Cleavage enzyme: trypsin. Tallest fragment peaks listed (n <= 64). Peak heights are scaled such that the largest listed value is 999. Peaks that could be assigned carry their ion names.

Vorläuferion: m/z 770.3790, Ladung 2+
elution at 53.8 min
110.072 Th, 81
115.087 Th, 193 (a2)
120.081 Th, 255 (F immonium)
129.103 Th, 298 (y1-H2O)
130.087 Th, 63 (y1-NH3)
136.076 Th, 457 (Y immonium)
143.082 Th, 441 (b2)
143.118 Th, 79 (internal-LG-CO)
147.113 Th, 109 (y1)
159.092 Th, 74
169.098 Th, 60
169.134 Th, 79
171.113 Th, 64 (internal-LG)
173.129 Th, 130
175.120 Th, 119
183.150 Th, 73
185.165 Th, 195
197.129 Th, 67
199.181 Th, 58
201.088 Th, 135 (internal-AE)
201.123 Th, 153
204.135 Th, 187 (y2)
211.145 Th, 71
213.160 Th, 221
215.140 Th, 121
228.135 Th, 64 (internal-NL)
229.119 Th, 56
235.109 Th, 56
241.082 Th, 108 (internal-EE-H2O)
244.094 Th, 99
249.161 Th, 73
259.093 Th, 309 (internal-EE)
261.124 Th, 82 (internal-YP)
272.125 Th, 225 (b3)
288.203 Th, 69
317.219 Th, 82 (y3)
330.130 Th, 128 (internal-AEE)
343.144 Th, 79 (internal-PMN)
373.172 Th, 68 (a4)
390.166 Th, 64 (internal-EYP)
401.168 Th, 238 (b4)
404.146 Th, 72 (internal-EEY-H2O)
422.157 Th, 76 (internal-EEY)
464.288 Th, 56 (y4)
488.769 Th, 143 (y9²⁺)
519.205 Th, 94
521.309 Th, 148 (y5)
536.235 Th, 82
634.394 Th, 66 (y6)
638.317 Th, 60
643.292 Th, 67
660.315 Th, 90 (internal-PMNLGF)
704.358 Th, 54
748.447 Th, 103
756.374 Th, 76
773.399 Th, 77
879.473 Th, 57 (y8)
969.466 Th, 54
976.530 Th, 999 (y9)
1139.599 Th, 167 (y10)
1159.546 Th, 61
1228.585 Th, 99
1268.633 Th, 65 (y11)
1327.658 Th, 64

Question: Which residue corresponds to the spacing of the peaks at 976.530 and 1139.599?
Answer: A gap of 163.069 fits tyrosine (Y), residue mass 163.063.

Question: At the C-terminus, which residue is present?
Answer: Lysine (K).

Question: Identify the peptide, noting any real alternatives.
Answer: AAEEYPMNLGFLGK
P(correct): 0.99

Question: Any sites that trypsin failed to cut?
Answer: There are none.